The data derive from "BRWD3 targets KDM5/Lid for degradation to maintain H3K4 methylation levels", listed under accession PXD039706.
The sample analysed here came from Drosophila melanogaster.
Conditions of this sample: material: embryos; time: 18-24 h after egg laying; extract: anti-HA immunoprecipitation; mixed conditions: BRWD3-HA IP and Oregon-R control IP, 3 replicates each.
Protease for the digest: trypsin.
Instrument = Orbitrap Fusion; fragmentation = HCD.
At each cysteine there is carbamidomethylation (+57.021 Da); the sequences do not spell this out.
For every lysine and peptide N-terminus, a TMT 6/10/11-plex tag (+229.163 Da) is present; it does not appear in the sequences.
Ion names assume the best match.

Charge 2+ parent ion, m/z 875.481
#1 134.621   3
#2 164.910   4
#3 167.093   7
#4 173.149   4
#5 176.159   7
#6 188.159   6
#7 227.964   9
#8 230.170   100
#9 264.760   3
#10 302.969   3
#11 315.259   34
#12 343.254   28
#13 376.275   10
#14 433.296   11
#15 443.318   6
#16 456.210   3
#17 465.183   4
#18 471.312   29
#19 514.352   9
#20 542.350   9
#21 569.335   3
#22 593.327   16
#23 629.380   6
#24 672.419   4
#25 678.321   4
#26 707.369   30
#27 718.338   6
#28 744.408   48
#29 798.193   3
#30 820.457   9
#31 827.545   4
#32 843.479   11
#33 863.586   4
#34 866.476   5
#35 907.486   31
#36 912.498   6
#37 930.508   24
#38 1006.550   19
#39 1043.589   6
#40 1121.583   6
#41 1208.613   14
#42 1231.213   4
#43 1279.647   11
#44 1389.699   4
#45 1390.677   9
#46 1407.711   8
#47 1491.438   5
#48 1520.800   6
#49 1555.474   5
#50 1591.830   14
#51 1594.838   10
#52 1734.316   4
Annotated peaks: tag ion = 230.170; a1 = 315.259; b1 = 343.254; y1 = 376.275; y2 = 433.296; a2 = 443.318; b2 = 471.312; a3 = 514.352; b3 = 542.350; y3 = 593.327; b4 = 629.380; y4 = 707.369; b5 = 744.408; y5 = 820.457; b6 = 843.479; p-H2O 2+ = 866.476; y6 = 907.486; b7-H2O = 912.498; b7 = 930.508; y7 = 1006.550; b8 = 1043.589; y8 = 1121.583; y9 = 1208.613; y10 = 1279.647; y11-H2O = 1389.699; y11-NH3 = 1390.677; y11 = 1407.711
Match: IQASDVSINCGK, 0.99
Calculated monoisotopic mass: 1748.9497 Da; Explained intensity: 79%; Precursor neutral mass: 1748.947 Da; Order taken from the database: none